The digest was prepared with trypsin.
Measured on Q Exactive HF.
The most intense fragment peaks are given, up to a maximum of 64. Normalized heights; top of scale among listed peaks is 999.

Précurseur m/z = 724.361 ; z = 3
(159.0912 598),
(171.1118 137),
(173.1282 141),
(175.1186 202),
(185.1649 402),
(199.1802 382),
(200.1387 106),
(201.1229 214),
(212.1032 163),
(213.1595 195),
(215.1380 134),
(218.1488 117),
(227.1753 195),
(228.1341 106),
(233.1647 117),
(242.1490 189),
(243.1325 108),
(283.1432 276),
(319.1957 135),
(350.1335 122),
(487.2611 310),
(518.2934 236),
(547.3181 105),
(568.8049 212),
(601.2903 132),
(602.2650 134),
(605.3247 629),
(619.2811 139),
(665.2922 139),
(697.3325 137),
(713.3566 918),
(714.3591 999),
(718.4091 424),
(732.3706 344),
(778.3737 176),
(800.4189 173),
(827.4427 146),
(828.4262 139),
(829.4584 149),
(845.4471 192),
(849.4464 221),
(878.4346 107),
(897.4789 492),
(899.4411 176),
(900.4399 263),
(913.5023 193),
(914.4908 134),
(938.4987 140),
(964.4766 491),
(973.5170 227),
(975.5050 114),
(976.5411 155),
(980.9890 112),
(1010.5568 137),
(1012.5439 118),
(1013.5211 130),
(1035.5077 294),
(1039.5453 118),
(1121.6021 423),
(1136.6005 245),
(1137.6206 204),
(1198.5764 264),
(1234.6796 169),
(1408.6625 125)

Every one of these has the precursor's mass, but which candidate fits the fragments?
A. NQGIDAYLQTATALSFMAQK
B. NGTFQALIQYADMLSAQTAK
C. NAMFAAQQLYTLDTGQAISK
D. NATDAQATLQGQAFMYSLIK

B
b and y ions matched: 0 for A, 13 for B, 0 for C and 0 for D.

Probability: 90%
Interpreted peaks: 714.36 b7-H2O | 605.32 y6 | 964.48 y9 | 718.41 y7 | 732.37 b7 | 1035.51 y10 | 1198.58 y11 | 518.29 y5 | 973.52 b9 | 849.45 y8 | 201.12 y2-NH3 | 845.45 b8 | 827.44 b8-H2O | 828.43 b8-NH3 | 619.28 b6 | 319.20 y3 | 602.27 b6-NH3 | 350.13 int YAD | 218.15 y2 | 200.14 y2-H2O